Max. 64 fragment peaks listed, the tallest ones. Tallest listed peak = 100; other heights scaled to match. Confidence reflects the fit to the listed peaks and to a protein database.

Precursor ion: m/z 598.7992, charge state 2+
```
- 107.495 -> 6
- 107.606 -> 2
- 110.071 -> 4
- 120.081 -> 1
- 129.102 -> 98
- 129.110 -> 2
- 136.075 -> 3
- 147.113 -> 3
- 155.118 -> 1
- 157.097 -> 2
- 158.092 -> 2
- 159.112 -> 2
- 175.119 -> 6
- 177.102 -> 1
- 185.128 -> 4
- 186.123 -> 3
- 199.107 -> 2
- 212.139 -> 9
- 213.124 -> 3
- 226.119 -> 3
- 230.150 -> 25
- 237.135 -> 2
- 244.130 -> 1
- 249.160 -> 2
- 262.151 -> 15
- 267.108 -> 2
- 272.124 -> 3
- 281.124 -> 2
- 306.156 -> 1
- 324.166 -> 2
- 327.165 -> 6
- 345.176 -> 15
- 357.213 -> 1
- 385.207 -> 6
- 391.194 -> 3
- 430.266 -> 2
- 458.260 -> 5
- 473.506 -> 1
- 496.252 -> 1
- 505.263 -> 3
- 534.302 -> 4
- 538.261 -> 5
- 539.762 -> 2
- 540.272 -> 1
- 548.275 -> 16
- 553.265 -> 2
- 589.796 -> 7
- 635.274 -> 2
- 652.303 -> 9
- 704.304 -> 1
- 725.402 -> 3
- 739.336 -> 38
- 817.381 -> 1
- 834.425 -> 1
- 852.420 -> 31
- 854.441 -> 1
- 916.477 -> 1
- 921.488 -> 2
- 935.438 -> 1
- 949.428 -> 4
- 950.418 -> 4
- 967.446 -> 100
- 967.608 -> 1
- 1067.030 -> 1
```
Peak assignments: [(175.119, "y1"), (262.151, "y2"), (391.194, "y3"), (538.261, "y4"), (652.303, "y5"), (739.336, "y6"), (852.420, "y7"), (967.446, "y8"), (548.275, "y9(2+)"), (230.150, "b2"), (345.176, "b3"), (458.260, "b4"), (935.438, "b8"), (158.092, "y1-NH3"), (635.274, "y5-NH3"), (949.428, "y8-H2O"), (950.418, "y8-NH3"), (539.762, "y9-NH3(2+)"), (212.139, "b2-H2O"), (213.124, "b2-NH3"), (327.165, "b3-H2O"), (430.266, "a4"), (589.796, "prec-H2O(2+)"), (244.130, "int. KD"), (357.213, "int. KDL"), (120.081, "immonium F")]
Top candidate: TKDLSNFESR
Certainty: firm
Mods: none
Theoretical neutral mass: 1195.5833 Da
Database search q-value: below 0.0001
Protein match: FAD-binding PCMH-type domain-containing protein (MARPO_0013s0153, A0A2R6XIP6)
Precursor neutral mass: 1195.584 Da
Order not fixed by the main ion series: none

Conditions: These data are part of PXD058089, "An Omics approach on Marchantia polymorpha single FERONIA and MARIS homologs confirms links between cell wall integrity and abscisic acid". The origin of the sample is Marchantia polymorpha. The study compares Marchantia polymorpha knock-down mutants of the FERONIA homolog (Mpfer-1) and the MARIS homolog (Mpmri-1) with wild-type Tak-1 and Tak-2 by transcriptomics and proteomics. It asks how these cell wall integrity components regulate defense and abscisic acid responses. Conditions of this sample: run type: fraction series; material: thallus with rhizoids; pooled conditions: Tak-1, Tak-2, Mpfer-1, Mpmri-1; extract: strong cation exchange fractionation; fraction: SCX fraction 8. For digestion, trypsin was used. Mass spectrometer: Q Exactive Plus. Fragmentation method: HCD.